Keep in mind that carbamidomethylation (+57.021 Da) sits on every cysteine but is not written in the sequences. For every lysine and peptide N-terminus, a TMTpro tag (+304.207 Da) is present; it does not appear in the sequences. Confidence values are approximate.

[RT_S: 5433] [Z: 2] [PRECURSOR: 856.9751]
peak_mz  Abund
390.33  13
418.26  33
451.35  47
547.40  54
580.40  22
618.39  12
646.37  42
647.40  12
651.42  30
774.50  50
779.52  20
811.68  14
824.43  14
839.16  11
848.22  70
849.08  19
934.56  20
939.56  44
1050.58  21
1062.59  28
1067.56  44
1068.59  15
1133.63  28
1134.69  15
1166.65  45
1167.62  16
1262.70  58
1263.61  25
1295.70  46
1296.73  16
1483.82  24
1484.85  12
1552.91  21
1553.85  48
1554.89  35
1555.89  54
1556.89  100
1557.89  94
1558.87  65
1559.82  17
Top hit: LEVQCQAEK
Estimated probability: 99%
Mods: only the fixed ones
Elemental formula: C61[13C]14H127N15[15N]4O23S
Theoretical neutral mass: 1711.9424 Da
Bonds covered: 8 of 8
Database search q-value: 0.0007
From protein: A-kinase anchor protein 9 (AKAP9, Q99996)
Protein's organism: Homo sapiens
Measured neutral mass: 1711.936 Da
Annotation:
ion	m/z
a1	390.33
b1	418.26
y1	451.35
b2	547.40
y2	580.40
a3	618.39
b3	646.37
b3 isotope	647.40
y3	651.42
b4	774.50
y4	779.52
parent-H2O++	848.22
b5	934.56
y5	939.56
y6-NH3	1050.58
b6	1062.59
y6	1067.56
y6 isotope	1068.59
b7	1133.63
b7 isotope	1134.69
y7	1166.65
y7 isotope	1167.62
b8	1262.70
b8 isotope	1263.61
y8	1295.70
y8 isotope	1296.73

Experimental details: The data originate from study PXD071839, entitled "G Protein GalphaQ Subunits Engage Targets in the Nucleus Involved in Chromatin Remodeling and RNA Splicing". The origin of the sample is Homo sapiens. Sample details: strain: HEK293A; material: cells; extract: streptavidin pulldown of biotinylated proteins; multiplexed conditions: Galphaq(Q209L)-TurboID, Galphaq(wild type)-TurboID, TurboID-CaaX control. enzyme=trypsin. Acquisition: CID on Orbitrap Fusion. Fragments were measured at unit resolution, so match them within 0.5 m/z.